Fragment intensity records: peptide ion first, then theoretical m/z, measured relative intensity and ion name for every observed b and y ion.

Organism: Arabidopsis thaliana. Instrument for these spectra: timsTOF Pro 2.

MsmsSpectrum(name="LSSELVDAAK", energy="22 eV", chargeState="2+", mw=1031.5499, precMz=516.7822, mz=[404.214,503.282,530.282,616.366,629.350,744.377,745.409,832.441,919.473], relInt=[89,79,100,7,23,66,65,68,66], annotation=["y4","y5","b5","y6","b6","b7","y7","y8","y9"])

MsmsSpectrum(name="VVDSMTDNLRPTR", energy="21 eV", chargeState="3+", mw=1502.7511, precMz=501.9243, mz=[314.171,373.219,378.727,401.203,436.241,486.765,552.285,595.801,653.314,702.849], relInt=[39,30,100,62,41,75,68,52,91,28], annotation=["b3","y3","y6 2+","b4","y7 2+","y8 2+","y9 2+","y10 2+","y11 2+","y12 2+"])

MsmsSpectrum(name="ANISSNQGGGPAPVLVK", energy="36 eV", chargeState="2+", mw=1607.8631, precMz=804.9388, mz=[299.171,359.265,555.386,723.476,772.358,829.380,837.519,894.541,1136.642,1223.674,1250.612,1310.706], relInt=[22,93,14,40,98,84,100,36,16,46,31,39], annotation=["b3","y3","y5","y7","b8","b9","y9","y10","y12","y13","b14","y14"])

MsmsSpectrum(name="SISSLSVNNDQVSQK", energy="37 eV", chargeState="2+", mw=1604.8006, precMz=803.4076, mz=[362.203,375.187,461.272,589.330,674.372,704.357,788.415,818.400,932.443,1031.512,1118.544,1231.628,1244.612,1405.692,1459.702], relInt=[20,48,57,43,37,21,30,100,45,17,29,46,38,14,4], annotation=["y3","b4","y4","y5","b7","y6","b8","y7","y8","y9","y10","y11","b12","y13","b14"])

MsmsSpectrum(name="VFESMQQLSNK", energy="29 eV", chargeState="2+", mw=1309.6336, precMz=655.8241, mz=[247.144,348.188,376.187,461.272,463.219,589.330,594.259,717.389,722.318,848.429,850.376,935.461,963.460,1064.504,1211.573], relInt=[74,64,64,42,22,75,23,65,47,39,39,70,37,100,33], annotation=["b2","y3","b3","y4","b4","y5","b5","y6","b6","y7","b7","y8","b8","y9","y10"])

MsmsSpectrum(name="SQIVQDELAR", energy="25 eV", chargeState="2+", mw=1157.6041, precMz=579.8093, mz=[329.182,488.283,603.310,731.368,830.437,943.521], relInt=[85,100,21,62,40,57], annotation=["b3","y4","y5","y6","y7","y8"])

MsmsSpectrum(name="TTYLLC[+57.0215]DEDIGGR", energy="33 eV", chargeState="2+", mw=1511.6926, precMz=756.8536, mz=[479.250,592.334,646.315,752.365,761.342,921.373,1034.457,1147.541,1310.604], relInt=[81,100,53,64,89,46,73,45,80], annotation=["b4","b5","y6","b6","y7","y8","y9","y10","y11"])

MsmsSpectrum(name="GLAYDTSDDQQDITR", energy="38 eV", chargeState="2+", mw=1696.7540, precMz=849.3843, mz=[242.150,389.251,405.213,504.278,520.240,621.288,760.395,823.347,875.422,938.374,1077.481,1178.528,1293.555], relInt=[86,74,68,100,68,68,70,53,40,15,92,34,32], annotation=["b3","y3","b4","y4","b5","b6","y6","b8","y7","b9","y9","y10","y11"])

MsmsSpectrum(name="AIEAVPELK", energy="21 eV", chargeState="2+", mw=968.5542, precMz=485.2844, mz=[260.197,385.208,484.277,486.292,585.361,656.398,785.440,898.524], relInt=[69,65,70,83,64,97,100,73], annotation=["y2","b4","b5","y4","y5","y6","y7","y8"])

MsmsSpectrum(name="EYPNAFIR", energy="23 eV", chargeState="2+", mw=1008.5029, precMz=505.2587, mz=[288.203,293.113,435.271,506.309,575.246,620.352,717.404,835.398], relInt=[9,5,17,19,10,28,100,3], annotation=["y2","b2","y3","y4","b5","y5","y6","b7"])

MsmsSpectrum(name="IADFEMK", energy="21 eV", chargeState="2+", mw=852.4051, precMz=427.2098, mz=[278.153,300.155,407.196,447.224,554.264,576.266,669.291,707.307,740.328], relInt=[9,3,5,1,17,2,84,1,100], annotation=["y2","b3","y3","b4","y4","b5","y5","b6","y6"])

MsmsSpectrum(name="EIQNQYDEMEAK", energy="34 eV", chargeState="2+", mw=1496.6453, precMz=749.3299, mz=[218.150,243.134,347.193,371.193,478.233,607.276,722.303,885.366,1013.424,1127.467], relInt=[88,100,49,51,82,57,61,99,91,36], annotation=["y2","b2","y3","b3","y4","y5","y6","y7","y8","y9"])

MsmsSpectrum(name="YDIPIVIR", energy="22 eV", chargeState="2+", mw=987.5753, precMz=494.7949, mz=[387.271,392.182,489.234,500.355,597.408,710.492,825.519], relInt=[34,28,44,70,100,18,4], annotation=["y3","b3","b4","y4","y5","y6","y7"])

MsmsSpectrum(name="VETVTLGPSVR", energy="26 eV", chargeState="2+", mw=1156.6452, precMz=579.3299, mz=[229.118,330.166,429.234,458.272,515.294,530.282,628.378,643.366,700.388,729.425,828.494,929.541,1058.584], relInt=[14,18,15,29,100,33,46,16,42,86,49,89,21], annotation=["b2","b3","b4","y4","y5","b5","y6","b6","b7","y7","y8","y9","y10"])